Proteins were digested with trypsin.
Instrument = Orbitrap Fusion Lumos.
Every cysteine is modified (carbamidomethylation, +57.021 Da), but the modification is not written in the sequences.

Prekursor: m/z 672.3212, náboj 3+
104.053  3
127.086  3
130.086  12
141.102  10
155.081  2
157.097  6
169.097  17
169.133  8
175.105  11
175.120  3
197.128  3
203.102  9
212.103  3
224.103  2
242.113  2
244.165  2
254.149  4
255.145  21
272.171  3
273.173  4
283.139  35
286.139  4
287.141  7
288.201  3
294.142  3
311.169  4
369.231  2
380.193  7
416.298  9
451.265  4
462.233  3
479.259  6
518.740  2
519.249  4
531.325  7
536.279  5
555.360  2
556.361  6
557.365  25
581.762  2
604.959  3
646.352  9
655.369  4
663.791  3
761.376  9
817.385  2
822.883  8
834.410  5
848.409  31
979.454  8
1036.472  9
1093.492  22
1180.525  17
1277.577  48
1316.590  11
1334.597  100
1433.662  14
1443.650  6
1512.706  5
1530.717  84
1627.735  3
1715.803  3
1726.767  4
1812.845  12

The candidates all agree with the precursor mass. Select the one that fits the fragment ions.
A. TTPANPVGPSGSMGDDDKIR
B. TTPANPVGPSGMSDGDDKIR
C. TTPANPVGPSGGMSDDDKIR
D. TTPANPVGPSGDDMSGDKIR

C
Matched ions (b and y): 18 for A, 17 for B, 20 for C and 16 for D.

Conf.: 99%
Peak labels:
y1: 175.12
y2: 288.20
y3: 416.30
y4: 531.33
y5: 646.35
y6: 761.38
y7: 848.41
y8: 979.45
y9: 1036.47
y9(2+): 518.74
y10: 1093.49
y11: 1180.53
y12: 1277.58
y13: 1334.60
y14: 1433.66
y15: 1530.72
y16(2+): 822.88
y17: 1715.80
y18: 1812.85
y18(3+): 604.96
b2: 203.10
y11-H2O(2+): 581.76
y13-H2O: 1316.59
y15-H2O: 1512.71
y16-NH3: 1627.74
a2: 175.11
internal GP-CO: 127.09
internal PA-CO: 141.10
internal GP: 155.08
internal VG: 157.10
internal PA: 169.10
internal PV-CO: 169.13
internal PV: 197.13
internal NP: 212.10
internal GPS-H2O: 224.10
internal GPS: 242.11
internal PVG: 254.15
internal PAN: 283.14
internal NPV: 311.17
internal PANP: 380.19
internal PANPV: 479.26
internal PANPVG: 536.28
imm. M: 104.05